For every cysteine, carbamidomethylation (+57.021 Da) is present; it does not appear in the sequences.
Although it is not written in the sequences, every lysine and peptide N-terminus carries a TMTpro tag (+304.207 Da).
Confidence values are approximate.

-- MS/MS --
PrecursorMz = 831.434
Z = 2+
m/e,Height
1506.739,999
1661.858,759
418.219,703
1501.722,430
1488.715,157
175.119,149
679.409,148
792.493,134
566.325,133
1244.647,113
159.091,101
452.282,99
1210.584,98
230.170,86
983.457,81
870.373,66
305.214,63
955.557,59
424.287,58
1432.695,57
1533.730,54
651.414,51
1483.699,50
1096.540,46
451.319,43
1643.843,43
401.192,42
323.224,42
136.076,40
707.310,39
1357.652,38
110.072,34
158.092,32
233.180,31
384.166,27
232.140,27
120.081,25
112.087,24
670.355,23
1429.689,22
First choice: FNILYSSDWGR
Posterior probability: 99%
Alternatives: none in contention
Mods: only the fixed ones; Formula: C71[13C]7H113N17[15N]2O21; Calculated mass: 1660.8534 Da; Share of listed intensity explained: 59%; Cleavages seen: 8 of 10; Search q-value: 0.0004; Source protein: Cytochrome b-c1 complex subunit 1, mitochondrial (LOC103055348, A0A9F2MWI5); Taxon: Python bivittatus; Measured neutral mass: 1660.853 Da
Fragment ions: 175.119 = y1 | 232.140 = y2 | 418.219 = y3 | 707.310 = y6 | 870.373 = y7 | 983.457 = y8 | 1096.540 = y9 | 1210.584 = y10 | 452.282 = b1 | 566.325 = b2 | 679.409 = b3 | 792.493 = b4 | 955.557 = b5 | 1244.647 = b8 | 158.092 = y1-NH3 | 401.192 = y3-NH3 | 424.287 = a1 | 651.414 = a3 | 1661.858 = precursor | 112.087 = imm R-NH3 | 120.081 = imm F | 136.076 = imm Y | 159.091 = imm W | 305.214 = intact tag

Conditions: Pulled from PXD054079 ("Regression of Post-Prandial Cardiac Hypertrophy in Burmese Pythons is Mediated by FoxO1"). Organism(s): Python bivittatus. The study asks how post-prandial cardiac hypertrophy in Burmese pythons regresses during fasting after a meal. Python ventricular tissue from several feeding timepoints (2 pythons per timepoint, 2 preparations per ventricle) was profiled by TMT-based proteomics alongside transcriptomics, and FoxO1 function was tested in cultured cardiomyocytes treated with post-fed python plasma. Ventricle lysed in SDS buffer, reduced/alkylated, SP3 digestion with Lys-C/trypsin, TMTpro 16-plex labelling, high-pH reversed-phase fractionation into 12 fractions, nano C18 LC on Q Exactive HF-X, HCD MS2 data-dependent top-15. Conditions of this sample: material: heart ventricle tissue; mixed: pooled feeding timepoints (TMT multiplex). Proteolytic enzyme: trypsin. Instrument for these spectra: Q Exactive HF-X. Note that fragments of known charge are reported as if singly charged.